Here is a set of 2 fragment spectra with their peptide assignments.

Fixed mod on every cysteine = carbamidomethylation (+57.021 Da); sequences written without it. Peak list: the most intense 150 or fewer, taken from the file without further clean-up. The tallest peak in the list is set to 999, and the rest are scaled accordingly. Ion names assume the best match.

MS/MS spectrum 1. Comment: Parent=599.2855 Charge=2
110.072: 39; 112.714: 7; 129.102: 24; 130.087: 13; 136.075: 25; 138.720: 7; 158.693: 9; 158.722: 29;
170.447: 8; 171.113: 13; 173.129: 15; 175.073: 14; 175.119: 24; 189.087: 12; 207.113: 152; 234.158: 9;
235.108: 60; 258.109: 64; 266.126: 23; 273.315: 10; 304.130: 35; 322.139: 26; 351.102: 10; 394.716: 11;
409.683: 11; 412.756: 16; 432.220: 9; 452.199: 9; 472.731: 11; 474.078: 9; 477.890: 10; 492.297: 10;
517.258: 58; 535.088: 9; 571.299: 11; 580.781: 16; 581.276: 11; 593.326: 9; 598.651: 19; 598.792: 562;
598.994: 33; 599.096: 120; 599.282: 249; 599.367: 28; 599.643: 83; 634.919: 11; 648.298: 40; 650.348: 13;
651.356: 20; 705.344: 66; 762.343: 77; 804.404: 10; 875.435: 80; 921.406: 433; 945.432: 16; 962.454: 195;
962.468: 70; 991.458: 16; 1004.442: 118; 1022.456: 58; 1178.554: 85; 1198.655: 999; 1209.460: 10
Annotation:
175.12 y1 +R
432.22 y4 +GAE
648.30 y6 +SE
762.34 y7 +N
875.44 y8 +L
962.45 y9 +S
235.11 b2 +SF
322.14 b3 +S
1022.46 b10
945.43 y9-NH3
472.73 y9-H2O++
304.13 b3-H2O
1004.44 b10-H2O
207.11 a2
258.11 int EGA
Match: SFSLNSEGAER picked at isotope +1
Match confidence: 0.99
Mods: none
Source protein: Isoform 2 of Dipeptidyl peptidase 9 (DPP9, Q86TI2-2)
Species: Homo sapiens

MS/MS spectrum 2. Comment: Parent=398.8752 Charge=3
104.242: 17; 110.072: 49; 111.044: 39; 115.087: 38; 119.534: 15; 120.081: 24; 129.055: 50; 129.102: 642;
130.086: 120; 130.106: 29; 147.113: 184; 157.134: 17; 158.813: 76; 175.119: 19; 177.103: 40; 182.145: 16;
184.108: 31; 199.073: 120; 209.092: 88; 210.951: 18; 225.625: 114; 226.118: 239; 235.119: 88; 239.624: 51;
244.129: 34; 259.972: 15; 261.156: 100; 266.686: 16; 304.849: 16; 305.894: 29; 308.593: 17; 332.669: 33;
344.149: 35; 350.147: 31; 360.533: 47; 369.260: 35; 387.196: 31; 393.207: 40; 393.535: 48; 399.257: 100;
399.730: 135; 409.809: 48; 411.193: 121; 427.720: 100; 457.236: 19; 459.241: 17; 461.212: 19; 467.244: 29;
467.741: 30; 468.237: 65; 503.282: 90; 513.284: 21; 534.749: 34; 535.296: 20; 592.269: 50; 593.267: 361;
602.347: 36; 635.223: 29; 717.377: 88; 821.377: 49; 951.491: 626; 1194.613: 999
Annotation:
147.11 y1 +K
261.16 y2 +N
503.28 y4 +EI
602.35 y5 +V
717.38 y6 +D
427.72 y7++ +H
951.49 y8 +P
360.53 y9+++ +K
244.13 b2 +DK
239.62 b4++ +PH
593.27 b5 +D
821.38 b7 +VE
411.19 b7++
467.74 b8++ +I
129.10 y1-H2O
130.09 y1-NH3
467.24 y8-H2O++
226.12 b2-H2O
461.21 b4-NH3
1194.61 precursor
235.12 int PH
350.15 int PHD
110.07 Imm-H
130.11 y1-H2O 13C
Match: DKPHDVEINK
Match confidence: 0.99
Mods: none
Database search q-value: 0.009
Source protein: Vesicle-associated membrane protein-associated protein B/C (VAPB, O95292)
Species: Homo sapiens

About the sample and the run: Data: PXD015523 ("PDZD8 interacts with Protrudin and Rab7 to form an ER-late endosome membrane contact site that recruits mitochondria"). The sample was obtained from Homo sapiens. Conditions of this sample: strain: HCT116; material: cells; treatment: DSP crosslinking; extract: immunoprecipitation, on-bead tryptic digest. Proteins were cut into peptides with trypsin. Analysis was carried out on Q Exactive Plus. Multiply charged fragments may be listed at their singly charged m/z, since the data were charge-deconvoluted.